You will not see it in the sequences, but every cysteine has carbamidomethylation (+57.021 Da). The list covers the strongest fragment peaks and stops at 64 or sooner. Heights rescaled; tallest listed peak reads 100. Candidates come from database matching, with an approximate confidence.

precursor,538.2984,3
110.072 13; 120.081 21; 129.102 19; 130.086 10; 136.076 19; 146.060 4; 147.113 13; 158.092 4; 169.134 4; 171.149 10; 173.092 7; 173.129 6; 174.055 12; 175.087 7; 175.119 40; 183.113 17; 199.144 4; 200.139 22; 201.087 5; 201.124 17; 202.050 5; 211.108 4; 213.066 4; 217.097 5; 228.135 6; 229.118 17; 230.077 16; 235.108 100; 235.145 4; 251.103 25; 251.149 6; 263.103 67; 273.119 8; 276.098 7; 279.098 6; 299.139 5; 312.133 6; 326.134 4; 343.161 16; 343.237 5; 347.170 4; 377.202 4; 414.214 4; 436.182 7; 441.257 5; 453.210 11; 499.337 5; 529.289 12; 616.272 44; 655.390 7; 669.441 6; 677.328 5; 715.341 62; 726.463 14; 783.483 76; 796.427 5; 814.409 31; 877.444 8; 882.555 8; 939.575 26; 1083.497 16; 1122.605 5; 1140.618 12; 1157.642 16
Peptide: LDNIW(diox)GVGGGIRPVK - strong, 90%
PTMs: dioxidation on W5 | Elemental formula: C72H117N21O21 | Precursor error: +0.1 ppm | Backbone bonds with an ion: 11 of 14 | Precursor neutral mass: 1611.873 Da | Residues the ladder does not order: L1-D2, G10-I11, P13-V14
Labelled peaks: 147.113: y1; 343.237: y3; 499.337: y4; 669.441: y6; 726.463: y7; 783.483: y8; 882.555: y9; 939.575: y10; 1157.642: y11; 229.118: b2; 343.161: b3; 129.102: y1-H2O; 130.086: y1-NH3; 1140.618: y11-NH3; 211.108: b2-H2O; 326.134: b3-NH3; 201.124: a2; 228.135: internal GGI

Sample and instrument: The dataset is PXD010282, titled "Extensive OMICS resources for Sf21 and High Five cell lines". Species in the dataset: Spodoptera frugiperda and Trichoplusia ni. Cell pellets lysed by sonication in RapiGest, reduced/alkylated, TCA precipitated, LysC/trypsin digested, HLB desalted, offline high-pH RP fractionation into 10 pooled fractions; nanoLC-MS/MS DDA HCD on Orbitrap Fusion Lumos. Digestion was done with trypsin. Peaks come from MaxQuant's processed lists, in which most multiply charged fragments are given as 1+.